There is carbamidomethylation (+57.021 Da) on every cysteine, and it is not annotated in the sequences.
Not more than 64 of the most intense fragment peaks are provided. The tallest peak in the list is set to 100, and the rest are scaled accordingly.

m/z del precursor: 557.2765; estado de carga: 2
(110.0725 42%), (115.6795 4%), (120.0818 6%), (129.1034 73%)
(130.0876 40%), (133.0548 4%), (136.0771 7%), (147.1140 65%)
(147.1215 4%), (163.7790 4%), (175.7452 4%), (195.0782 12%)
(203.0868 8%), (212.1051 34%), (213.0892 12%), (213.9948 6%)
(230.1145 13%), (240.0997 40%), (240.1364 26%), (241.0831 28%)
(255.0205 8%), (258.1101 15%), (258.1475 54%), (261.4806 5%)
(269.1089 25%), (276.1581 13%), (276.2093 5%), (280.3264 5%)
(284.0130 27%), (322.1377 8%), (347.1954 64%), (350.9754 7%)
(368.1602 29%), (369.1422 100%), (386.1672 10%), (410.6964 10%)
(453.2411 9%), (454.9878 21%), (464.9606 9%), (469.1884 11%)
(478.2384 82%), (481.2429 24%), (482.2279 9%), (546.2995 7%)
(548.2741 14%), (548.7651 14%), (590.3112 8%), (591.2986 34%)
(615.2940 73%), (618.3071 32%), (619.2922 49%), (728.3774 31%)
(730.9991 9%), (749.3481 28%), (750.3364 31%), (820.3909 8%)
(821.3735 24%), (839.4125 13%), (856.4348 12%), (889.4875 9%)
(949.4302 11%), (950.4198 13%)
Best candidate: QEQLHMAEK
Reliability: 0.99
Alternative assignments: -
Modified residues: none
Chemical formula: C46H76N14O16S
Monoisotopic mass: 1112.5284 Da
Precursor error: +9.0 ppm
Share of listed intensity explained: 79%
Bonds covered: 7 of 8
Source protein: Leucine zipper transcription factor-like protein 1 (LZTFL1, Q9NQ48)
Species: Homo sapiens
Observed mass: 1112.538 Da
Order not fixed by the main ion series: Q1-E2
Explained peaks: 369.14: b3-NH3; 478.24: y4; 129.10: y1-H2O; 615.29: y5; 147.11: y1; 347.20: y3; 258.15: y2-H2O; 619.29: b5-NH3; 110.07: Imm-H; 240.10: b2-H2O; 130.09: y1-NH3; 618.31: b5-H2O; 750.34: b6-NH3; 728.38: y6; 368.16: b3-H2O; 749.35: b6-H2O; 241.08: b2-NH3; 269.11: internal HM; 481.24: b4-H2O; 821.37: b7-NH3; 258.11: b2; 548.77: precursor-NH3^2; 548.27: precursor-H2O^2; 950.42: b8-NH3; 230.11: a2; 839.41: y7-NH3; 276.16: y2; 856.43: y7; 949.43: b8-H2O; 469.19: internal HMAE; 410.70: b7-H2O^2; 386.17: b3; 482.23: b4-NH3; 203.09: internal MA; 820.39: b7-H2O

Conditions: The specimen is from Homo sapiens. Fragmentation method: HCD.